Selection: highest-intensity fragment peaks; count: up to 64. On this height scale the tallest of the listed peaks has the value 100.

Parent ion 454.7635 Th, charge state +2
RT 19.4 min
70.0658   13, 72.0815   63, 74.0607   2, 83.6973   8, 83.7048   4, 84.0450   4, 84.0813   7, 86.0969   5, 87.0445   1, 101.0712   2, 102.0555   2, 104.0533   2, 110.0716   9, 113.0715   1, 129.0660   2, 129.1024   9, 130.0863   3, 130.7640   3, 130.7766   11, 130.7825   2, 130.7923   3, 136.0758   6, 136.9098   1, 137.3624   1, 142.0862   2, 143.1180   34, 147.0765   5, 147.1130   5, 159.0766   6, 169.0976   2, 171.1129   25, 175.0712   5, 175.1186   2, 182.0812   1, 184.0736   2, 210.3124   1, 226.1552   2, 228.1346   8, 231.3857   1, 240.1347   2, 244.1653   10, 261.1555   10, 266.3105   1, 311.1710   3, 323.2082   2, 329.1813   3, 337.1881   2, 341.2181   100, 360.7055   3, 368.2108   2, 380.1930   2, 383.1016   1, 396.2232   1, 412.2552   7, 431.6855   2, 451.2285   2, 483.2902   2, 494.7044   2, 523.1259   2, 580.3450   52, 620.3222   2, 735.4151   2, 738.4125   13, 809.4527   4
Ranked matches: {"VAGTPAAPPK": "99%"}
Modifications: none | Backbone bonds with an ion: 9 of 9 | Neutral mass: 907.512 Da
Annotation:
* 147.11 = y1 +K
* 244.17 = y2 +P
* 341.22 = y3 +P
* 412.26 = y4 +A
* 483.29 = y5 +A
* 580.35 = y6 +P
* 738.41 = y8 +GT
* 809.45 = y9 +A
* 171.11 = b2 +VA
* 228.13 = b3 +G
* 329.18 = b4 +T
* 129.10 = y1-H2O
* 130.09 = y1-NH3
* 226.16 = y2-H2O
* 323.21 = y3-H2O
* 360.71 = y8-H2O 2+
* 396.22 = y9-H2O 2+
* 311.17 = b4-H2O
* 143.12 = a2
* 101.07 = int AG-CO
* 129.07 = int AG
* 159.08 = int GT
* 169.10 = int PA
* 240.13 = int PAA
* 337.19 = int PAAP
* 70.07 = imm P
* 72.08 = imm V
* 74.06 = imm T
* 84.08 = imm K-NH3

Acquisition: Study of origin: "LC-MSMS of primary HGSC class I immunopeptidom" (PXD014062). Origin (species): Homo sapiens. Peptides analyzed as is, no protease digest. Instrument: Q Exactive HF.